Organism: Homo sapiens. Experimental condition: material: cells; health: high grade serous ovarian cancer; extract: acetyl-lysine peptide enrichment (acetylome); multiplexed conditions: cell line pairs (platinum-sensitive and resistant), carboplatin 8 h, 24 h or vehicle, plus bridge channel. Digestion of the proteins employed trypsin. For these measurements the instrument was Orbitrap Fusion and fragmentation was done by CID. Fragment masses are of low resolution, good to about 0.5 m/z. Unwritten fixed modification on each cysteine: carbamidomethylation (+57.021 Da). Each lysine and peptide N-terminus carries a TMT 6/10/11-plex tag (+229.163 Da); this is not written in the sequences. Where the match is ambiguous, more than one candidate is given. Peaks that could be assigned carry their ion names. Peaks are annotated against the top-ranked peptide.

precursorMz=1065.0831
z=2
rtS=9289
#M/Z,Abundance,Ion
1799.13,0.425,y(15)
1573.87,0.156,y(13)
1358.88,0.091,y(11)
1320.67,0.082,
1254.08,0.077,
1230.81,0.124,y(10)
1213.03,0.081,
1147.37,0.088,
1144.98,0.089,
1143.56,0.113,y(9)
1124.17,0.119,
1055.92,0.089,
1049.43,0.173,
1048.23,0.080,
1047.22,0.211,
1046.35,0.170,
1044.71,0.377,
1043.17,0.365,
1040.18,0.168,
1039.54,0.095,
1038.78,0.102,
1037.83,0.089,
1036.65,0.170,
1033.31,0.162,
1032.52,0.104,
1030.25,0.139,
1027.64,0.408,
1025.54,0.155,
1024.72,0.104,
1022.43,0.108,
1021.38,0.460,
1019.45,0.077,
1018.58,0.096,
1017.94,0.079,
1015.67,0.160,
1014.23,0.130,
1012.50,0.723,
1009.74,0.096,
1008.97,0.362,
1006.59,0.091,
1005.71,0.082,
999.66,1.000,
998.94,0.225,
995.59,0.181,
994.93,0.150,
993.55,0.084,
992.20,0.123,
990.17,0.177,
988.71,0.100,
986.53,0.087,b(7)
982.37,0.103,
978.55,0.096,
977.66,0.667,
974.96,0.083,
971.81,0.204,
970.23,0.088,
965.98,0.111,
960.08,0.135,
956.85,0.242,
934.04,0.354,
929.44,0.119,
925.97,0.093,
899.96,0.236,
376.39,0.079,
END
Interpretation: TPQSQQSAYFLLTLFR
Confidence: 0.90
Modifications: only the fixed ones
Monoisotopic mass: 2128.1520 Da
Mass error: -0.2 ppm
Explained intensity: 8%
Bonds covered: 5 of 15
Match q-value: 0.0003
Source protein: E3 ubiquitin-protein ligase RNF213 (RNF213, Q63HN8)
Residues: 4362-4377
Taxon: Homo sapiens
Order not fixed by the main ion series: P2-Q3, S4-Q5, A8-R16